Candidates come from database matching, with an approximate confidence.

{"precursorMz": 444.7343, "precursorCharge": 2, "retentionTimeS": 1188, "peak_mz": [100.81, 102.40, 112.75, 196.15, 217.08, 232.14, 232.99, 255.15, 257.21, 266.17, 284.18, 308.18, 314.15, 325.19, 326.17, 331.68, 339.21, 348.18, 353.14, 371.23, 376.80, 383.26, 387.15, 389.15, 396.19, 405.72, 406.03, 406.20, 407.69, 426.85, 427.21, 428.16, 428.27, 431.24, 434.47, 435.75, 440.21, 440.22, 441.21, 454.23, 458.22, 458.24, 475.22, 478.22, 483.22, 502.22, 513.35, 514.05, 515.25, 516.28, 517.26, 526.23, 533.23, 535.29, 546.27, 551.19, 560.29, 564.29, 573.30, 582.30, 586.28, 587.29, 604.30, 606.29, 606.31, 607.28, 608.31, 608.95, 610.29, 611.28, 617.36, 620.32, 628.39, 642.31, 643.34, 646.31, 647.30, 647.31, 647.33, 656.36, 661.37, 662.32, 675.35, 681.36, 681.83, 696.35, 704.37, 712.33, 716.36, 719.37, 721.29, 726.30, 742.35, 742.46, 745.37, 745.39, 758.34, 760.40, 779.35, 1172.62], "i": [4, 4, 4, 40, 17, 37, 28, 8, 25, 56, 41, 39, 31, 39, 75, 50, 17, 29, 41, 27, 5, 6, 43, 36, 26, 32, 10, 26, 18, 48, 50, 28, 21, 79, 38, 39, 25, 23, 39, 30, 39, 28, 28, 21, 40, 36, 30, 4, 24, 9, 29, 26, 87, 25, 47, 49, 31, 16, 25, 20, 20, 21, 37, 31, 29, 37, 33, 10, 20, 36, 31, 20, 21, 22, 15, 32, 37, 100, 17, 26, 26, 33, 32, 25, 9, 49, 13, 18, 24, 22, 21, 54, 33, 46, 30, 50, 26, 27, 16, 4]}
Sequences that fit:
- QLTDFHK	99%
Molecular formula: C40H61N11O12; Bonds covered: 6 of 6; From protein: Transportin-3 (TNPO3, Q9Y5L0); Protein's organism: Homo sapiens; Stretches of unproven order: none
Matched peaks:
284.18: y(2)
325.19: b(3)-H2O
326.17: b(3)-NH3
431.24: y(3)
440.22: b(4)-H2O
441.21: b(4)-NH3
458.22: b(4)
546.27: y(4)
587.29: b(5)-H2O
647.31: y(5)
742.35: b(6)
760.40: y(6)

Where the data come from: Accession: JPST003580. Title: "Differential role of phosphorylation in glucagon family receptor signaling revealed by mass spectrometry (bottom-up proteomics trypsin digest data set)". Source species: Homo sapiens. Sample details: strain: FreeStyle 293-F; material: cells; treatment: glucagon (1-29); dose: 1 µM; time: 10 min. Proteolysis: trypsin.